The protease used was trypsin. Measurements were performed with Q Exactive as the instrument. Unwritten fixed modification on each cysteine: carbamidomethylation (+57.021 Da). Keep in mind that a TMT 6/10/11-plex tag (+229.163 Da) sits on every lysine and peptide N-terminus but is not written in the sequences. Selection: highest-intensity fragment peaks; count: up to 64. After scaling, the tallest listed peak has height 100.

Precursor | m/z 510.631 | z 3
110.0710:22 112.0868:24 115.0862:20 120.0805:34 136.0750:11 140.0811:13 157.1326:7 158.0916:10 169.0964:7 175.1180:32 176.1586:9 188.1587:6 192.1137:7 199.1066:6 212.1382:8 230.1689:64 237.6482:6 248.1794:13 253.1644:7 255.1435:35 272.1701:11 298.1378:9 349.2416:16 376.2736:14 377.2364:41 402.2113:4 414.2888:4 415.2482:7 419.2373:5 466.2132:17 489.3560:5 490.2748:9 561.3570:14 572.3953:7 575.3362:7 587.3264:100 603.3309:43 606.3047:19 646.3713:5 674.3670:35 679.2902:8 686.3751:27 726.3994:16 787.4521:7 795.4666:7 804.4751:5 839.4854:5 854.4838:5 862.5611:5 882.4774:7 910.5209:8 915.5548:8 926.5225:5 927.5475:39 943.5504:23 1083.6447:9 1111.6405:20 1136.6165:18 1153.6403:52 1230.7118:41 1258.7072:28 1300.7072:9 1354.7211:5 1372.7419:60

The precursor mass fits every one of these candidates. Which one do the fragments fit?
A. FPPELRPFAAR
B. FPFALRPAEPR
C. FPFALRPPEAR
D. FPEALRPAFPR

FPEALRPAFPR, listed as D. Per candidate, the matched b and y ions number 3 for A, 5 for B, 3 for C and 14 for D.

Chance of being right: 99%
Interpreted peaks:
imm. R-NH3: 112.09
imm. F: 120.08
y1-NH3+: 158.09
int PA: 169.10
y1+: 175.12
whole tag: 230.17
y2-NH3+: 255.14
y2+: 272.17
int PEA: 298.14
a1+: 349.24
b1+: 377.24
y3-NH3+: 402.21
y3+: 419.24
y4+: 490.27
a3+: 575.34
y5+: 587.33
b3+: 603.33
a4+: 646.37
b4+: 674.37
y6-NH3+: 726.40
b5+: 787.45
y7-NH3+: 839.49
y8-NH3+: 910.52
a6+: 915.55
b6-NH3+: 926.52
y8+: 927.55
b6+: 943.55
a8+: 1083.64
b8+: 1111.64
y10-NH3+: 1136.62
y10+: 1153.64
a9+: 1230.71
b9+: 1258.71